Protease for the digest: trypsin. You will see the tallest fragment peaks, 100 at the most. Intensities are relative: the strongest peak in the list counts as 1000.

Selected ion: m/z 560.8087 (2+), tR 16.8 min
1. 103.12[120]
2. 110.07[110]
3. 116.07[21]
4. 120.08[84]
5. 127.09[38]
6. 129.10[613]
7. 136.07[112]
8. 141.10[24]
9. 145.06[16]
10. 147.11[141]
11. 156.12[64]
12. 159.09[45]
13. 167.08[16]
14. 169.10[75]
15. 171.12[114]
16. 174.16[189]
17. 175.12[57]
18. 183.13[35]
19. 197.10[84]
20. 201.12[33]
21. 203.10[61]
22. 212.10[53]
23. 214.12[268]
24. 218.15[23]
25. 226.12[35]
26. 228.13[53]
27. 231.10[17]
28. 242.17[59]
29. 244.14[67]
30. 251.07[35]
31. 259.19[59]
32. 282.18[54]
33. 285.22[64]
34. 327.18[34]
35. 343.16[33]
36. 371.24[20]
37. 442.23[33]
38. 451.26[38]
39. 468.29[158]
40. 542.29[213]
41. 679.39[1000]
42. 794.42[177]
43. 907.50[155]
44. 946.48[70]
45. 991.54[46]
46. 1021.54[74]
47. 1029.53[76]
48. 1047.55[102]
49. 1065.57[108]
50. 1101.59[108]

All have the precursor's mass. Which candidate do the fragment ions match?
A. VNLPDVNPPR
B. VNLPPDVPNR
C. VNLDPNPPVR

C = VNLDPNPPVR. Matching b and y ions: 4 for A, 4 for B and 8 for C.

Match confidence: 99%
Fragment assignments: b2 at 214.12 | int NLD at 343.16 | y3 at 371.24 | b4 at 442.23 | y4-NH3 at 451.26 | y4 at 468.29 | y6 at 679.39 | y7 at 794.42 | y8 at 907.50 | y9 at 1021.54